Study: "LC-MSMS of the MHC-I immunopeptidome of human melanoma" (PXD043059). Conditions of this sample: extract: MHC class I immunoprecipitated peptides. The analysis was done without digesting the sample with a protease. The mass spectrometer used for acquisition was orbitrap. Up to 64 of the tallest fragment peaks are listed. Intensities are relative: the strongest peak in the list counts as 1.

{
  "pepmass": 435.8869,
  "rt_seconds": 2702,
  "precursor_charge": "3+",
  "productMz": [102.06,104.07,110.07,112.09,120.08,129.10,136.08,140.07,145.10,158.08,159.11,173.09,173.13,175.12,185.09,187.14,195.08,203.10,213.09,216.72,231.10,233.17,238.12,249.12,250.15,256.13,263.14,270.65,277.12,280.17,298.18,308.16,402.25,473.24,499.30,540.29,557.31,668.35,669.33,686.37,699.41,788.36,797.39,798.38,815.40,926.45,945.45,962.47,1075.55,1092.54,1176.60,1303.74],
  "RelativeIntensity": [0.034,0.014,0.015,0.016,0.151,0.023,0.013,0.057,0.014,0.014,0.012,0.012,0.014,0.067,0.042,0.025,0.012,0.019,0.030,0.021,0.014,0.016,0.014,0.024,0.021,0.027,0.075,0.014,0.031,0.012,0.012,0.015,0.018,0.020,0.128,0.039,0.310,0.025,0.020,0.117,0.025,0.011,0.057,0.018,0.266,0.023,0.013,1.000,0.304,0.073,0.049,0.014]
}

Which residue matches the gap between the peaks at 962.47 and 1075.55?
Measured gap 113.08 versus residue mass 113.08: a match to leucine or isoleucine (L/I).

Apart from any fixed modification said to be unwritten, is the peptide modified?
None to report.

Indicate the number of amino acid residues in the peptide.
10 residues in total.

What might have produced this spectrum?
ETIFEEPRER - almost certain

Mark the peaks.
y7 (962.47), y4 (557.31), y8 (1075.55), y6 (815.40), F immonium (120.08), y1 (175.12), y6-H2O (797.39), y9 (1176.60), y4-NH3 (540.29), a1 (102.06), internal-FE (277.12), b2-H2O (213.09), y5-H2O (668.35), internal-FE-CO (249.12), b4-H2O (473.24), y5-NH3 (669.33), a2 (203.10), y6-NH3 (798.38), R-NH3 immonium (112.09), b2 (231.10), y4-NH3^2 (270.65), y7-NH3 (945.45)

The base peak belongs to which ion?
It is y7 at m/z 962.47: the last 7 residues (FEEPRER), charge 1+.

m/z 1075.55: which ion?
The ion at m/z 1075.55 is y8, corresponding to the last 8 residues (IFEEPRER), charge 1+.

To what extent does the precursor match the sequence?
By calculation the m/z is 435.8860, which means an error of +2.1 ppm.

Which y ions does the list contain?
y1, y4, y6, y7, y8 and y9.